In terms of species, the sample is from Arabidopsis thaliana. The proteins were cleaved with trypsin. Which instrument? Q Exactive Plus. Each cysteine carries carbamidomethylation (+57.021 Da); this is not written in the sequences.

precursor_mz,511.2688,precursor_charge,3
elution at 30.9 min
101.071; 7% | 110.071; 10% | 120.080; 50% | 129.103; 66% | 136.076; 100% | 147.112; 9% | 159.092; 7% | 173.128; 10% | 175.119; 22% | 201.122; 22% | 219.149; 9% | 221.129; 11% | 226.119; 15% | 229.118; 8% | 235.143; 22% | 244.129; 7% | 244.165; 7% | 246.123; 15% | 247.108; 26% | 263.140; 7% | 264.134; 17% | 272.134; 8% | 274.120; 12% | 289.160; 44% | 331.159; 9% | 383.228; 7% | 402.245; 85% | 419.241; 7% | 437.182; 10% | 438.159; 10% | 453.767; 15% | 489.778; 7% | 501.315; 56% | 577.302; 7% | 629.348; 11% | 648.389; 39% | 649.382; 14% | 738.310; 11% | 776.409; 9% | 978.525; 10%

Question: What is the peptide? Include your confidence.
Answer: QYYVSDKFVIGGR
Confidence in the match: 99%
Next best: none

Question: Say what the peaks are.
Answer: 101.07 a1 | 120.08 immonium F | 136.08 immonium Y | 175.12 y1 | 235.14 int. YV-CO | 244.13 int. DK | 263.14 int. YV | 264.13 a2 | 272.13 y3-NH3 | 274.12 b2-H2O | 289.16 y3 | 402.25 y4 | 437.18 b3-H2O | 438.16 b3-NH3 | 489.78 y9^2 | 501.32 y5 | 648.39 y6 | 738.31 b6-H2O | 978.53 y9

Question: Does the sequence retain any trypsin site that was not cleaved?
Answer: 1 (after K7).